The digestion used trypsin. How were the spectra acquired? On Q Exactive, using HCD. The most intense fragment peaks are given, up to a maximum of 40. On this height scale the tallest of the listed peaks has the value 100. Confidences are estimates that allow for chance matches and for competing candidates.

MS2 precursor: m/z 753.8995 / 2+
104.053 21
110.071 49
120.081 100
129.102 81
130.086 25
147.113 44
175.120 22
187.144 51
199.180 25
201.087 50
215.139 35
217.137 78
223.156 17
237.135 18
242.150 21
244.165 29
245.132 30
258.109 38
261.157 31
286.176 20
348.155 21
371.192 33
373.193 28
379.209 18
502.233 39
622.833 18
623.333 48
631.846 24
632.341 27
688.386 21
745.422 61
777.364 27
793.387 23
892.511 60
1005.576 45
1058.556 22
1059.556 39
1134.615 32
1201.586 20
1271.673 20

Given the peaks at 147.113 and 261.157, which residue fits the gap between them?
Gap: 114.044 | Match: asparagine (N) | Residue mass: 114.043

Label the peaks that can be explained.
y1	147.113
y2	261.157
y7	745.422
y9	1005.576
y10	1134.615
y11^2+	631.846
b2	245.132
b3	373.193
b4	502.233
y1-H2O	129.102
y1-NH3	130.086
y11-H2O^2+	622.833
y11-NH3^2+	623.333
a2	217.137
int. LQ	242.150
int. QE	258.109
int. LQE	371.192
M immonium	104.053
F immonium	120.081

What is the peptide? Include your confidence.
  MLQELFGGKELNK (99%)